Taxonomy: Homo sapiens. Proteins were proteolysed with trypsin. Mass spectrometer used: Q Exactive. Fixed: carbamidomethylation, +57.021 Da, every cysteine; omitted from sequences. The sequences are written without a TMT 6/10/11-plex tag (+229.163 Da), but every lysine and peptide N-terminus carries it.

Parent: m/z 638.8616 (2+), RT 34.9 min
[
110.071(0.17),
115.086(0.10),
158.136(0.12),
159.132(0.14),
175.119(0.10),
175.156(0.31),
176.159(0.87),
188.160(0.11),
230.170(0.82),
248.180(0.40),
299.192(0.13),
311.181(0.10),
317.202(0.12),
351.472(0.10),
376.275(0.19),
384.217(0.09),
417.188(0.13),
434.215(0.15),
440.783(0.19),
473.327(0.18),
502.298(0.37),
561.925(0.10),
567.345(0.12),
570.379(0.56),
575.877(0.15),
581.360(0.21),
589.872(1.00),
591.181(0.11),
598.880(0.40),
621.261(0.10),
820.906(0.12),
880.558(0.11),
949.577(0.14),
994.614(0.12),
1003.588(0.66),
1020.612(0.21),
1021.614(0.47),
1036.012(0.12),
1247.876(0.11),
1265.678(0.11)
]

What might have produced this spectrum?
S(+79.97)PGRPPK
Est. probability: 95%

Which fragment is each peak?
y1+ +K 376.275, y2+ +P 473.327, y3+ +P 570.379, y6+ +PGR 880.558, y6++ 440.783, parent-H3PO4++ 589.872, internal-PGR 311.181, cleaved tag 230.170

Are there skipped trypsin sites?
Zero missed sites.

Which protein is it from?
Delta(14)-sterol reductase LBR (LBR, Q14739), residues 86 to 92.